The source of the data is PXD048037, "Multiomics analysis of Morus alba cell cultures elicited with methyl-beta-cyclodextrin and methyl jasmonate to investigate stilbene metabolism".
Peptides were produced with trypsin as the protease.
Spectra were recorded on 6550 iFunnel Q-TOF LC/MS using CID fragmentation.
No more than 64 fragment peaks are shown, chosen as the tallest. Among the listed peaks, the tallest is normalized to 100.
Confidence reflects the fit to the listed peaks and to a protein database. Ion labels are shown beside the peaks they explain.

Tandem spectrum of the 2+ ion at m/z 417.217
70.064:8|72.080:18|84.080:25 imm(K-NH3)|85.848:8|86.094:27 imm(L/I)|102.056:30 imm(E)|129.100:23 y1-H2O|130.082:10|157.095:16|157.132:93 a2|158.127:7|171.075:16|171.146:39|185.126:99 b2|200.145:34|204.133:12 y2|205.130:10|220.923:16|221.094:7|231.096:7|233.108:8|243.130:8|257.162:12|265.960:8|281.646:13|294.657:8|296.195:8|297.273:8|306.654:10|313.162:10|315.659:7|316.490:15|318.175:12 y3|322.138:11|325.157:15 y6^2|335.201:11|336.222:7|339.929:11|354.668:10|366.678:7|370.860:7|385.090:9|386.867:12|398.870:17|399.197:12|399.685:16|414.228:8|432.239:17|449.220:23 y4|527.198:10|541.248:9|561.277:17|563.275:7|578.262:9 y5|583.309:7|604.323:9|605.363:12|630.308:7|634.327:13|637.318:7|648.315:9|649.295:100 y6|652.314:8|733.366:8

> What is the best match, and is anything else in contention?
  ALAEMNGK	0.90

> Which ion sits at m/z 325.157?
Ion y6^2 is the peak at m/z 325.157: the last 6 residues (AEMNGK), charge 2+.

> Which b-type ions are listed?
b2.

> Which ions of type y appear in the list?
y2, y3, y4, y5 and y6.